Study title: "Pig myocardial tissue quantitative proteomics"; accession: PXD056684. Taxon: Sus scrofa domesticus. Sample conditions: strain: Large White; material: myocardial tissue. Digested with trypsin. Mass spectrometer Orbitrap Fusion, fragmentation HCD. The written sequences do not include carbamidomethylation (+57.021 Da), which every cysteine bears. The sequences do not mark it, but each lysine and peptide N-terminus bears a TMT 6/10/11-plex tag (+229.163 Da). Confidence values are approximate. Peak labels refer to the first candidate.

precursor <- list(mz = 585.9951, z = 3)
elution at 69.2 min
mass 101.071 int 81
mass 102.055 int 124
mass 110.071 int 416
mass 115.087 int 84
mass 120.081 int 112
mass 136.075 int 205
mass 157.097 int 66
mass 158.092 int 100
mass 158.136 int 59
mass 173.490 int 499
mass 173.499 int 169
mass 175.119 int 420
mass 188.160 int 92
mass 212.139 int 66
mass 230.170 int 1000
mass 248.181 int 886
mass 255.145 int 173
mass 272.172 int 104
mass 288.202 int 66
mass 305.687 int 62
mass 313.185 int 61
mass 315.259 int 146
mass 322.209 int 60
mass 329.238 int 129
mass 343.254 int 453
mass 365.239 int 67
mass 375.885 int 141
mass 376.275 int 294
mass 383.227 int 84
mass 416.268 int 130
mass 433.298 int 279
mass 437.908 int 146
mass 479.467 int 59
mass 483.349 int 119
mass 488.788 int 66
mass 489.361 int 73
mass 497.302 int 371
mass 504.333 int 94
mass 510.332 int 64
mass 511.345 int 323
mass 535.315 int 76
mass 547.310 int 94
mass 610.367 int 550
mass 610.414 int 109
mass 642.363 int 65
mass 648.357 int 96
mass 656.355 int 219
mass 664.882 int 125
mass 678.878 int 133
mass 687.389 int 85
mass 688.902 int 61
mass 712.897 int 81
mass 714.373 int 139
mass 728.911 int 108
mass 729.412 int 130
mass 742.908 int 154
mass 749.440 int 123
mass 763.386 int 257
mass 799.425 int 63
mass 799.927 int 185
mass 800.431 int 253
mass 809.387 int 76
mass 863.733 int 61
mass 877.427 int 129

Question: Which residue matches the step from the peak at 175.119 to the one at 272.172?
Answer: For a gap of 97.053, the match is proline (P), with residue mass 97.053.

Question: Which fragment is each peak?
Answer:
* 175.119 = y1+
* 272.172 = y2+
* 610.367 = y5+
* 305.687 = y5++
* 497.302 = y8++
* 714.373 = y12++
* 329.238 = b1+
* 416.268 = b2+
* 547.310 = b3+
* 648.357 = b4+
* 763.386 = b5+
* 877.427 = b6+
* 678.878 = b10++
* 742.908 = b11++
* 158.092 = y1-NH3+
* 255.145 = y2-NH3+
* 749.440 = y6-NH3+
* 488.788 = y8-NH3++
* 101.071 = imm Q
* 230.170 = whole tag

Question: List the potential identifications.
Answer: VSMTDNIRPLQPR, confident

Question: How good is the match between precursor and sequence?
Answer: Calculated m/z 585.9961 implies an error of -1.7 ppm.

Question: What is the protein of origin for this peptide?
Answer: Carbonic anhydrase 4 (CA4, A0A8D1G474), residues 344 to 356.

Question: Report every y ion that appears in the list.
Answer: y1, y2, y5, y8 and y12.

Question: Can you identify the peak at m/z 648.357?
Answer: For m/z 648.357, the assignment is b4+: the first 4 residues (VSMT), charge 1+.